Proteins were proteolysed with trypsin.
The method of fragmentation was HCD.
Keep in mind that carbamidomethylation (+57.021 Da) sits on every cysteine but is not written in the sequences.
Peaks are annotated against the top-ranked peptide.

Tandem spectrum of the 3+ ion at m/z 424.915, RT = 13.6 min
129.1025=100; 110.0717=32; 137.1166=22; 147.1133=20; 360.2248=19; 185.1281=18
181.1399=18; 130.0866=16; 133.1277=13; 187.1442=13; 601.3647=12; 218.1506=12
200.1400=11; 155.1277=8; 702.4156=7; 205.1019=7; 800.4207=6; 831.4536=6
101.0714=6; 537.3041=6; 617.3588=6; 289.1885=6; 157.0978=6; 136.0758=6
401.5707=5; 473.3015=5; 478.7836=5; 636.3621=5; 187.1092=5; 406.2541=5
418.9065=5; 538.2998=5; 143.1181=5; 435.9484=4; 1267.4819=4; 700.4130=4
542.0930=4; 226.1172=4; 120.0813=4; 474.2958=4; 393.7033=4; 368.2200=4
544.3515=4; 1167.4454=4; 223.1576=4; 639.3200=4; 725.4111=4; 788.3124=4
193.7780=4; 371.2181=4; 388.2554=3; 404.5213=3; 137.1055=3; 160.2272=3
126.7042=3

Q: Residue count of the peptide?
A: Residues: 13.

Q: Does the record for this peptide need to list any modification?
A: No, nothing to report.

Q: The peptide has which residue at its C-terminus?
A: Lysine (K)

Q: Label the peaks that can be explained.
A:
y1 +K: 147.11
y2 +A: 218.15
y3 +A: 289.19
y4 +A: 360.22
y5 +L: 473.30
y6 +A: 544.35
y7 +G: 601.36
y8 +T: 702.42
y9 +E: 831.45
y11++ +NK: 537.30
b2 +AK: 200.14
b8: 800.42
y1-H2O: 129.10
y1-NH3: 130.09
parent-H2O+++: 418.91

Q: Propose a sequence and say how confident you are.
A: {"AKNKETGALAAAK": "very high, 99%"}

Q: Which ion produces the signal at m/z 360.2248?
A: Ion: y4. m/z: 360.2248. Corresponds to the last 4 residues (AAAK), charge 1+.

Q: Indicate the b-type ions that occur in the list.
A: b2 and b8.

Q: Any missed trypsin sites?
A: Total missed: 2 (after K2 and K4).